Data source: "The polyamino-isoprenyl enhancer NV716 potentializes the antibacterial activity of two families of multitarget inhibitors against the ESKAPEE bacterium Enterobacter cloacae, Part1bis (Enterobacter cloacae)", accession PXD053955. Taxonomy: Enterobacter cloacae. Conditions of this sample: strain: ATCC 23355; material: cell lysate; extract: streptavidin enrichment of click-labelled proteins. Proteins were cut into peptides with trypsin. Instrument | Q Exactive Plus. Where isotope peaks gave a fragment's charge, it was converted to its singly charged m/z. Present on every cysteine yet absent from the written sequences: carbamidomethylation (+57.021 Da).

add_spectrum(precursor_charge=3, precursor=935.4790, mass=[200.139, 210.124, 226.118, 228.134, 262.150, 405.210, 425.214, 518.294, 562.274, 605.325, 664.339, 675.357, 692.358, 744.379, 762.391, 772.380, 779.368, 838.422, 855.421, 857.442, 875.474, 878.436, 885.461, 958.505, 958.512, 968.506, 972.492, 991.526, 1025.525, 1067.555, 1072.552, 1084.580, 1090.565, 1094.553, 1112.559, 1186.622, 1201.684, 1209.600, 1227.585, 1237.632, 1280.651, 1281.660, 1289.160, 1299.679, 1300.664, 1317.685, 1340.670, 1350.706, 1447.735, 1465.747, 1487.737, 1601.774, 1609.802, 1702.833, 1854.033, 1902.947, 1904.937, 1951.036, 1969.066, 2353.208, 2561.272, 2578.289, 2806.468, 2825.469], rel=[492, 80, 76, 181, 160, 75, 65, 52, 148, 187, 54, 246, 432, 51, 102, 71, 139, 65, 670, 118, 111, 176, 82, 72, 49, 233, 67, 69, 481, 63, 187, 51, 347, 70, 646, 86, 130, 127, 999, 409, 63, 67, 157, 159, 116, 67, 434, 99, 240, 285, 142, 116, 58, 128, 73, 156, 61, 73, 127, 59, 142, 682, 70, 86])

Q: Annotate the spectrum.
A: y3 +TER at 405.21 | y4 +L at 518.29 | y5 +S at 605.33 | y6 +S at 692.36 | y7 +Y at 855.42 | y8 +L at 968.51 | y9 +G at 1025.53 | y10 +S at 1112.56 | y11 +D at 1227.59 | y12 +L at 1340.67 | y13 +F at 1487.74 | y13++ at 744.38 | y14 +N at 1601.77 | y15 +T at 1702.83 | y17 +SL at 1902.95 | y23++ at 1289.16 | b2 +QV at 228.13 | b12 at 1317.69 | y10-H2O at 1094.55 | b2-H2O at 210.12 | b7-NH3 at 772.38 | b8-NH3 at 885.46 | b9-NH3 at 972.49 | b10-H2O at 1084.58 | b11-NH3 at 1186.62 | b12-H2O at 1299.68 | b12-NH3 at 1300.66 | b13-NH3 at 1447.74 | b15-NH3++ at 838.42 | a2 at 200.14 | internal PQ at 226.12 | internal PQAQ at 425.21 | internal PQAQH at 562.27 | internal PQAQHI at 675.36

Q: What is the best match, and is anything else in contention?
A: QVPQAQHISLTNFLDSGLYSSLTER, 99%

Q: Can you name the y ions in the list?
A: y3, y4, y5, y6, y7, y8, y9, y10, y11, y12, y13, y14, y15, y17 and y23.

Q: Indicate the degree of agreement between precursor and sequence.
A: Error +0.4 ppm vs. calculated m/z 935.4786.

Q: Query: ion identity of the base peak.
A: m/z 1227.585 represents y11, namely the last 11 residues (DSGLYSSLTER), charge 1+.

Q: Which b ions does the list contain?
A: b2 and b12.